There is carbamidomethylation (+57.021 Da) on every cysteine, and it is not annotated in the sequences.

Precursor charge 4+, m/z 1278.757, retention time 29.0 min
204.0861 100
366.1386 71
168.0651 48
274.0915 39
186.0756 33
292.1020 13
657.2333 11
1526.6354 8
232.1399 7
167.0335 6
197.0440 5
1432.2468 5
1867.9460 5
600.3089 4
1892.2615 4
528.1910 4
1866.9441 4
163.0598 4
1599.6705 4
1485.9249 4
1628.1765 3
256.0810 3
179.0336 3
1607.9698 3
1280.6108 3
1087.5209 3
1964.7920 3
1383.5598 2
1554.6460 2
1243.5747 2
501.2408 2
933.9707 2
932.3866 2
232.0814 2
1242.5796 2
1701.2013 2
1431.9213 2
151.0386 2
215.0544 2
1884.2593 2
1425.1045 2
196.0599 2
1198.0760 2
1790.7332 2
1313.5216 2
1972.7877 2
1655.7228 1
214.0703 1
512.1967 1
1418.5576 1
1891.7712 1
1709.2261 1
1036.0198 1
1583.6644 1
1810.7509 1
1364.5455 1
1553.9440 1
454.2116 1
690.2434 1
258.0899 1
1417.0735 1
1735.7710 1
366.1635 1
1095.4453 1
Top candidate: GYYN(+2262.81)QSEAGSHTLQSMYGCDVGPDGR
Assignment confidence: good
Other possibilities: none
Modifications: an N-glycan of composition HexNAc5Hex5Fuc1NeuAc1 on N4
Theoretical neutral mass: 5110.9960 Da
Assignments:
204.0861 100 = HexNAc
366.1386 71 = HexHexNAc
168.0651 48 = HexNAc-2H2O
274.0915 39 = NeuAc-H2O
186.0756 33 = HexNAc-H2O
292.1020 13 = NeuAc
657.2333 11 = HexHexNAcNeuAc
1526.6354 8 = Y1++
232.1399 7 = y2
167.0335 6 = none
197.0440 5 = none
1432.2468 5 = none
1867.9460 5 = none
600.3089 4 = y6
1892.2615 4 = none
528.1910 4 = Hex2HexNAc
1866.9441 4 = none
163.0598 4 = none
1599.6705 4 = Y1+Fuc++
1485.9249 4 = none
1628.1765 3 = Y2++
256.0810 3 = none
179.0336 3 = none
1607.9698 3 = none
1280.6108 3 = none
1087.5209 3 = none
1964.7920 3 = none
1383.5598 2 = none
1554.6460 2 = none
1243.5747 2 = none
501.2408 2 = y5
933.9707 2 = none
932.3866 2 = y9
232.0814 2 = none
1242.5796 2 = none
1701.2013 2 = Y2+Fuc++
1431.9213 2 = none
151.0386 2 = none
215.0544 2 = none
1884.2593 2 = none
1425.1045 2 = Y0++
196.0599 2 = none
1198.0760 2 = none
1790.7332 2 = none
1313.5216 2 = y12
1972.7877 2 = none
1655.7228 1 = y15
214.0703 1 = none
512.1967 1 = HexHexNAcFuc
1418.5576 1 = none
1891.7712 1 = none
1709.2261 1 = none
1036.0198 1 = none
1583.6644 1 = none
1810.7509 1 = none
1364.5455 1 = none
1553.9440 1 = none
454.2116 1 = none
690.2434 1 = none
258.0899 1 = none
1417.0735 1 = none
1735.7710 1 = none
366.1635 1 = none
1095.4453 1 = y10

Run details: Digestion: trypsin. Fragmented using HCD.